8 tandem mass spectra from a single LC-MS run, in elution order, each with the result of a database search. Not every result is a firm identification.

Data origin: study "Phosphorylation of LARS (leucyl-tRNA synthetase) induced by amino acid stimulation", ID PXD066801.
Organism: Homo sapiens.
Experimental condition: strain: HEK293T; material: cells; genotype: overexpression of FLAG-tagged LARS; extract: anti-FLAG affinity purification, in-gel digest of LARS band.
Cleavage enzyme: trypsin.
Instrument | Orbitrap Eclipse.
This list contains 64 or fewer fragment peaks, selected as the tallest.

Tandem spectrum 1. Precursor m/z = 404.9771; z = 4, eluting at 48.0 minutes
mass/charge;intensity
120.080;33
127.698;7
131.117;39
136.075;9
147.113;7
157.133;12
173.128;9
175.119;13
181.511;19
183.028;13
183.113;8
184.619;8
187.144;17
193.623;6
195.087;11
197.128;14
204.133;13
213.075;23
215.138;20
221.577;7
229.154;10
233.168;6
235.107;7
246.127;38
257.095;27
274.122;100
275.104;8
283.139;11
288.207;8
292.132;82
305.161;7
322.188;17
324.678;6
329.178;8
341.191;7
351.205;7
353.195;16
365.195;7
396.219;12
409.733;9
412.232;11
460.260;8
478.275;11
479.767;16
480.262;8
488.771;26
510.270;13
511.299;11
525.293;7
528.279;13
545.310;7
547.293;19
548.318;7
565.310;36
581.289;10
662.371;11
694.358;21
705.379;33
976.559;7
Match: QATINIGTIGHVAHGK
Confidence in the match: 99%
Theoretical neutral mass: 1615.8794 Da; Precursor error: -0.1 ppm; Matched intensity: 24%
Interpreted peaks:
ion	m/z
y_1	147.113
y_2	204.133
y_3	341.191
y_4	412.232
y_5	511.299
y_6++	324.678
y_7	705.379
y_7++	353.195
y_8++	409.733
y_9++	460.260
y_10++	488.771
y_11++	545.310
b_5	528.279
y_10-H2O++	479.767
y_10-NH3++	480.262
b_3-H2O	283.139
b_4-H2O	396.219
b_5-H2O	510.270
GHVA internal	365.195

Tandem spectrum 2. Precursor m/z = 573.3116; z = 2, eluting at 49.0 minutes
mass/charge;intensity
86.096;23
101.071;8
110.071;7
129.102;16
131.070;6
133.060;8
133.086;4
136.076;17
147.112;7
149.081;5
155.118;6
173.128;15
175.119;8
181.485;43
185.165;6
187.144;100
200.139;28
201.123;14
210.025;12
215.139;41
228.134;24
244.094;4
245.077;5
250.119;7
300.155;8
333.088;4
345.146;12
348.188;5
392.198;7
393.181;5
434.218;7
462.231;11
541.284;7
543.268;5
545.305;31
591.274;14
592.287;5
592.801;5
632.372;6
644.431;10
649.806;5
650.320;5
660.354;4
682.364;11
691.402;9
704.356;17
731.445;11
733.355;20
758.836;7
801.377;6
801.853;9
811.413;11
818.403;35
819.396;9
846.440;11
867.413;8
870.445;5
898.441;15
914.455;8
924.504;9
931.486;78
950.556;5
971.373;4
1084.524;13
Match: TILNLENSNK
Confidence in the match: 99%
Theoretical neutral mass: 1144.6088 Da; Precursor error: -0.1 ppm; Matched intensity: 41%
Interpreted peaks:
ion	m/z
y_1	147.112
y_3	348.188
y_4	462.231
y_5	591.274
y_6	704.356
y_7	818.403
y_8	931.486
b_2	215.139
y_1-H2O	129.102
y_7-NH3	801.377
y_8-NH3	914.455
a_2	187.144
immonium L/I	86.096

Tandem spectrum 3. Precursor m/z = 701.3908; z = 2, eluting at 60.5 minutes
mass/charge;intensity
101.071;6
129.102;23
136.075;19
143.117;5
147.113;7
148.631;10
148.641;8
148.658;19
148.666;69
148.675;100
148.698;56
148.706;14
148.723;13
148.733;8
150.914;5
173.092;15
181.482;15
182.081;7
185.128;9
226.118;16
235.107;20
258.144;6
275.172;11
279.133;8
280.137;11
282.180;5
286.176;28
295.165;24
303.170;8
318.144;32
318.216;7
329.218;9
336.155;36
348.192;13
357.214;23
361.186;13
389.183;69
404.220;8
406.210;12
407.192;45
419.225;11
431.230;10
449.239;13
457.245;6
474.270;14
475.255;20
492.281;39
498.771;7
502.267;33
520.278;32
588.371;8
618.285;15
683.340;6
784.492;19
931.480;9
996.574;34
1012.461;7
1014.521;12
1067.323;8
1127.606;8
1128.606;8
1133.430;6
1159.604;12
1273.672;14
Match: KNYPDPVSIIQK
Confidence in the match: 99%
Theoretical neutral mass: 1400.7664 Da; Precursor error: +0.5 ppm; Matched intensity: 25%
Interpreted peaks:
ion	m/z
y_1	147.113
y_2	275.172
y_5	588.371
y_7	784.492
y_9	996.574
y_11	1273.672
b_3	406.210
b_5	618.285
b_9	1014.521
b_10	1127.606
y_1-H2O	129.102
y_2-NH3	258.144
b_2-NH3	226.118
b_3-NH3	389.183
immonium Q	101.071
immonium Y	136.075
b_10 M+1	1128.606

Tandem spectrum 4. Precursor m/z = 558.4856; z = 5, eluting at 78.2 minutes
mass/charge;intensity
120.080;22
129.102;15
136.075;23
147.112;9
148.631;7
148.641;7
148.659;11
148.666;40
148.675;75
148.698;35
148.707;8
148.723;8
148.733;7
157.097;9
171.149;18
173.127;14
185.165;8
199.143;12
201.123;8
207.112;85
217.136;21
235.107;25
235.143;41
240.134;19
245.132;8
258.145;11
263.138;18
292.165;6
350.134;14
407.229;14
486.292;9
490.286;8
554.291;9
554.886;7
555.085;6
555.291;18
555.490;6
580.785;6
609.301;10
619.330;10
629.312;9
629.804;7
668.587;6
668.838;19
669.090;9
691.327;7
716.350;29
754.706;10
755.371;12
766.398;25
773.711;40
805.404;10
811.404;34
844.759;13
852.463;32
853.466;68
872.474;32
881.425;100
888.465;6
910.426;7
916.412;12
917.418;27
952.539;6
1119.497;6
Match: VGTVIGSNKLEQMPSKEDAIEHFMK
Confidence in the match: 90%
Theoretical neutral mass: 2787.3935 Da; Precursor error: -0.7 ppm; Matched intensity: 30%
Interpreted peaks:
ion	m/z
y_1	147.112
y_5	691.327
y_9	1119.497
y_12++	716.350
y_15++	910.426
y_19+++	754.706
y_20+++	773.711
y_21+++	811.404
b_2	157.097
b_3	258.145
b_24+++	881.425
b_3-H2O	240.134
b_10-NH3	952.539
a_2	129.102
parent-H2O^5	554.886
parent-NH3^5	555.085
immonium F	120.080
parent-NH3^5 M+1	555.291
parent-NH3^5 M+2	555.490
Probably co-isolated: SFDFEIETK/2 at m/z 558.27, with b_2 235.107, b_3 350.134, y_4 490.286, y_5 619.330, y_6 766.398

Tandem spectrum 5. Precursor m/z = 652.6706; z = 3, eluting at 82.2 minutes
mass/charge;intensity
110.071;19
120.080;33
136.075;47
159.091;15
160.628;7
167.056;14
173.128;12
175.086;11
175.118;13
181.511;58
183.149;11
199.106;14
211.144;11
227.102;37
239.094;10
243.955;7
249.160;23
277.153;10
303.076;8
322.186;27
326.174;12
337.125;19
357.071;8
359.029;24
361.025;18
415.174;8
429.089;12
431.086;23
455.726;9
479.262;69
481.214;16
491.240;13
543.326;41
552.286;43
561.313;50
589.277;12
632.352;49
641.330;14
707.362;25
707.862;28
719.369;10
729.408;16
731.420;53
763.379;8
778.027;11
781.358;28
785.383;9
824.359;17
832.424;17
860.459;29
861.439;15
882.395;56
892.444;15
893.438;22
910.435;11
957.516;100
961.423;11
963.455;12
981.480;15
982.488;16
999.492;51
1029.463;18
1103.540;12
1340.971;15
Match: EKTHVADFAPEVAWVTR
Confidence in the match: 90%
Theoretical neutral mass: 1954.9901 Da; Precursor error: -0.1 ppm; Matched intensity: 39%
Interpreted peaks:
ion	m/z
y_1	175.118
y_4	561.313
y_5	632.352
y_6	731.420
y_7	860.459
y_8	957.516
y_8++	479.262
b_9	999.492
b_7-H2O	763.379
b_8-H2O	910.435
b_8-H2O++	455.726
b_9-H2O	981.480
b_9-H2O++	491.240
PEV internal	326.174
immonium H	110.071
immonium F	120.080
immonium W	159.091
b_9-H2O M+1	982.488

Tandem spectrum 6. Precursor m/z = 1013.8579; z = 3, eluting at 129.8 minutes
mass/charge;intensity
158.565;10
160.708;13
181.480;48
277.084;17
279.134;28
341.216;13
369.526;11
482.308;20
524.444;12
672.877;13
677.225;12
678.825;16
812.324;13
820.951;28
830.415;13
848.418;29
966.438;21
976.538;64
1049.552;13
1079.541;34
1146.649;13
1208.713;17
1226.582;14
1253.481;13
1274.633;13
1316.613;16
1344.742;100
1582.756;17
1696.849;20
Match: HLEGLSEEAIM(ox)ELNLPTGIPIVYELDK
Confidence in the match: 90%
Theoretical neutral mass: 3038.5522 Da; Precursor error: -0.1 ppm; Matched intensity: 50%
Interpreted peaks:
ion	m/z
y_8	976.538
y_10	1146.649
y_12	1344.742
y_12++	672.877
b_9	966.438
b_10	1079.541
b_11	1226.582
b_14	1582.756
b_15++	848.418
M(ox)E internal	277.084

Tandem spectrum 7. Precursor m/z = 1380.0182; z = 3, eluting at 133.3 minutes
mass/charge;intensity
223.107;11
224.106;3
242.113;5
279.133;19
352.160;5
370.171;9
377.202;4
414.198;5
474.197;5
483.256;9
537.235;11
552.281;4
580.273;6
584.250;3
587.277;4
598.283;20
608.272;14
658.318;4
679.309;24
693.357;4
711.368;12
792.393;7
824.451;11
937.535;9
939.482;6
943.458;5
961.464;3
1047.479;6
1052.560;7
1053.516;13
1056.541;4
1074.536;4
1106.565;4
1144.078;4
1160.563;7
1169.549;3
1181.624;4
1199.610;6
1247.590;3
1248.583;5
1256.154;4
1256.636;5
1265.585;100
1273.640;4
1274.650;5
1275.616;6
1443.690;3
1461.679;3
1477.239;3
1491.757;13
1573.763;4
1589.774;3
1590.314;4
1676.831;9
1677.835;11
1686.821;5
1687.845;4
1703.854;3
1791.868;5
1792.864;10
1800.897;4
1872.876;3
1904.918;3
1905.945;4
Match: SYPGSQLDILIDQGKDDQFLLDGQLLPDNFIAAC(cam)TEK
Confidence in the match: 90%
Theoretical neutral mass: 4137.0252 Da; Precursor error: +1.8 ppm; Matched intensity: 58%
Interpreted peaks:
ion	m/z
y_3	377.202
y_4	537.235
y_5	608.272
y_6	679.309
y_7	792.393
y_9	1053.516
y_11	1265.585
y_13	1491.757
y_15	1676.831
y_16	1791.868
b_9	961.464
b_10	1074.536
b_5-H2O	474.197
b_9-H2O	943.458
b_10-H2O	1056.541
b_27-NH3++	1477.239
a_2	223.107
PGS internal	242.113
PGSQ internal	370.171
IDQG internal	414.198
PGSQL internal	483.256
PGSQLD internal	598.283
PDNFIA internal	658.318
y_15 M+1	1677.835

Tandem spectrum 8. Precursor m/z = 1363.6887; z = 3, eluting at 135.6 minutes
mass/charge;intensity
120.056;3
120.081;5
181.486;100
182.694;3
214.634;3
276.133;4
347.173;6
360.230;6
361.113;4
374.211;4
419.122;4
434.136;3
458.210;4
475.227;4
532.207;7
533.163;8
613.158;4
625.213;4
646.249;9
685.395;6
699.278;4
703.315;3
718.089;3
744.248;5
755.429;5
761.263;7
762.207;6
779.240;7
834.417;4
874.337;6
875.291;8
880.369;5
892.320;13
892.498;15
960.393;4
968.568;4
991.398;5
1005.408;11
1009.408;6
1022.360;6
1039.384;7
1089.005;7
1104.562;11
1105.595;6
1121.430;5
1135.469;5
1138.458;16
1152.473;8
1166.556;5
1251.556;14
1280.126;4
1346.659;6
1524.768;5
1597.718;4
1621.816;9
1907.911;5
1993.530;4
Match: QAFQGDSIPVFDLLILGVGPDGHTC(cam)SLFPDHPLLQER
Confidence in the match: 60%
Interpreted peaks:
ion	m/z
y_6	755.429
y_7	892.498
y_9	1104.562
y_21++	1166.556
y_29++	1621.816
b_3	347.173
b_4	475.227
b_4-NH3	458.210
immonium F	120.081